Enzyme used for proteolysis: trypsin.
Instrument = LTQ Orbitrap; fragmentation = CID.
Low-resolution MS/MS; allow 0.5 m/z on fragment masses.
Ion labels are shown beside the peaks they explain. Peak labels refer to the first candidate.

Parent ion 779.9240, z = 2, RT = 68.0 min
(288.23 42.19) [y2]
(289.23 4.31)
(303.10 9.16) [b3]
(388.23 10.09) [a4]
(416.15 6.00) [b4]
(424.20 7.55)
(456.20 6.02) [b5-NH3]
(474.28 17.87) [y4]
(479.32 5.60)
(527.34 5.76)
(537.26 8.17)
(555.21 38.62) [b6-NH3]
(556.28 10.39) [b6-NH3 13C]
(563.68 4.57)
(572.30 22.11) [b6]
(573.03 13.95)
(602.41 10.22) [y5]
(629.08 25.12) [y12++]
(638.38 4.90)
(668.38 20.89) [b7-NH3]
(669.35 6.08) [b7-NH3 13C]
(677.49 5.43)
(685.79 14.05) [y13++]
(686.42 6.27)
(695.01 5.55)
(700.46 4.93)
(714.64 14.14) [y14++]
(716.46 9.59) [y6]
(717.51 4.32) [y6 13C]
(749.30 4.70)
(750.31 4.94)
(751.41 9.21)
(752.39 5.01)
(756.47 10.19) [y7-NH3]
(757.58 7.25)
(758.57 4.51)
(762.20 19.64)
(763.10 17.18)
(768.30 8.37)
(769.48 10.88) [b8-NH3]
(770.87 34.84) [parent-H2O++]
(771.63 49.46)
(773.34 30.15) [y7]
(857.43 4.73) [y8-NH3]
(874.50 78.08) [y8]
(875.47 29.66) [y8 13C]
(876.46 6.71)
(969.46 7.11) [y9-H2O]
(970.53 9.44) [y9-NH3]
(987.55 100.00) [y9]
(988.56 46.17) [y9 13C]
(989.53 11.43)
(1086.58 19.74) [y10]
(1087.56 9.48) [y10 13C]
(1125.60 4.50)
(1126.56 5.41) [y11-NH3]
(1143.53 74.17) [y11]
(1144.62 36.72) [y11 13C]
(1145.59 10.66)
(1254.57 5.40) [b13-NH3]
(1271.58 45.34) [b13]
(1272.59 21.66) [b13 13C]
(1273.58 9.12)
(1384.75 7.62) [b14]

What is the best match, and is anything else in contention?
MGNIGVLTGNKGEIR (99%)

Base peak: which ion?
m/z 987.55 is assigned as y9, that is, the last 9 residues (LTGNKGEIR), charge 1+.

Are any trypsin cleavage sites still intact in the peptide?
1, located after K11.

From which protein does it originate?
Peroxidase (KIW84_014619, A0A9D5BNX6, Pisum sativum), residues 318 to 332; number of other genes with the same peptide: 2.

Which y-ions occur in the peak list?
y2, y4, y5, y6, y7, y8, y9, y10, y11, y12, y13 and y14.